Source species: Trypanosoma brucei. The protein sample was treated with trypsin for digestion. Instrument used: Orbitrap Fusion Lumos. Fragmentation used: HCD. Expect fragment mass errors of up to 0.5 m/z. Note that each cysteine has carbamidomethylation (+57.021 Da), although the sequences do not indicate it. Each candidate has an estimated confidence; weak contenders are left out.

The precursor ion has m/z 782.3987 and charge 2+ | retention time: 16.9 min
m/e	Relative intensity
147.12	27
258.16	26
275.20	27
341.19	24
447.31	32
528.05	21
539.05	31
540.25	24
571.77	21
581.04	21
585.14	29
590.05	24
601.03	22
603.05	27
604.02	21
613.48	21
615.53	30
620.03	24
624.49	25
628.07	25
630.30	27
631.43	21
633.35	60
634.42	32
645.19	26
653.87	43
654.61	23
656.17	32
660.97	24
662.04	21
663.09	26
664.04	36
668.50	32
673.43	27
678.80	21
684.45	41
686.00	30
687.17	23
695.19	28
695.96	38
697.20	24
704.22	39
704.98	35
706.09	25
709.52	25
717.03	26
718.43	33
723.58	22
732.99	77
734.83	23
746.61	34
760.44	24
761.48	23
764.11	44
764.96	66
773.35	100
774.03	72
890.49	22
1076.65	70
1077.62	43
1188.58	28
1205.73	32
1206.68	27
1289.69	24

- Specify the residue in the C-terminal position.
  It is lysine (K).

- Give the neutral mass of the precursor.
  That works out to 1562.783 Da: (m/z − 1.00728) × 2.

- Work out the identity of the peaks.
  y1 +K 147.12, y2 +K 275.20, y4 +AT 447.31, y6 +GE 633.35, y8 +EK 890.49, y10 +GE 1076.65, y10^2 539.05, y11 +E 1205.73, y12^2 +T 653.87, y14^2 +GT 732.99, b3 +VGT 258.16, b12 1188.58, b13 +T 1289.69, b14^2 +K 709.52, b4-H2O 341.19, precursor-H2O^2 773.35, y6 isotope 634.42, y10 isotope 1077.62, y11 isotope 1206.68

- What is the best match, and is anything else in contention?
  1. VGTTEGEEKGEATKK	firm

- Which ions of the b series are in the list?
  b3, b12, b13 and b14.

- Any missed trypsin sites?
  Uncut after K9 and K14; total 2.

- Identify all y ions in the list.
  y1, y2, y4, y6, y8, y10, y11, y12 and y14.

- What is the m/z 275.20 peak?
  Assignment for m/z 275.20: y2, i.e. the last 2 residues (KK), charge 1+.